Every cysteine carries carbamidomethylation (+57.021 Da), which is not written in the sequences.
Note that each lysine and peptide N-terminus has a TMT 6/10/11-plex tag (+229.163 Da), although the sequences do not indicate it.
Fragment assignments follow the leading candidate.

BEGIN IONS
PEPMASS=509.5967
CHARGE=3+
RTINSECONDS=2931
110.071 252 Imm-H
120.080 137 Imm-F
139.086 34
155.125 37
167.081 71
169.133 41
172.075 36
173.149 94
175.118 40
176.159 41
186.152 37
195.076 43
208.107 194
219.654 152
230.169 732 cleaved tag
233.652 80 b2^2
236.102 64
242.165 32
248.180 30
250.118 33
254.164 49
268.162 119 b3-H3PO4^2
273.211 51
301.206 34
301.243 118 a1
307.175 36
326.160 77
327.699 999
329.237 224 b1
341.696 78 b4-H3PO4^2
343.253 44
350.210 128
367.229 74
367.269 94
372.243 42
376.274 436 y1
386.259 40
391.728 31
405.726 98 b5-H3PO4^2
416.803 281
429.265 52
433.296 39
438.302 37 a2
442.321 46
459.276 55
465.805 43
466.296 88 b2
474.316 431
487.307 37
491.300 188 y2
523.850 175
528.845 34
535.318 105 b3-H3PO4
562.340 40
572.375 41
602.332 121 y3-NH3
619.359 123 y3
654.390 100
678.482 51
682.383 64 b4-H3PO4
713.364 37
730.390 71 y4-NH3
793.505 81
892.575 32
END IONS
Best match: VHS(ph)FQQDK - 99%
PTMs: phosphorylation on S3
Theoretical neutral mass: 1525.7696 Da
Precursor mass error: -0.9 ppm
Matched intensity: 42%
Backbone bonds with an ion: 5 of 7
Species: Homo sapiens
Measured neutral mass: 1525.768 Da

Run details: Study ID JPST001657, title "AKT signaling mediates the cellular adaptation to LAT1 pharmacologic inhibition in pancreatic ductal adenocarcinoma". Sample: Homo sapiens. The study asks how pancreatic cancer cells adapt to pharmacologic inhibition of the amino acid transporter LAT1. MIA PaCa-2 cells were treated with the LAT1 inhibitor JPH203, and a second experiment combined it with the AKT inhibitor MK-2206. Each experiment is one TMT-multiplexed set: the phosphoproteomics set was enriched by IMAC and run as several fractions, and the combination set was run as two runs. Cell lysates digested, labelled with tandem mass tags, phosphopeptides enriched by immobilized metal affinity chromatography (stepwise elution fractions); LC-MS/MS on a Q Exactive with MS2-based TMT quantitation. The digestion used trypsin. Analysis was carried out on Q Exactive.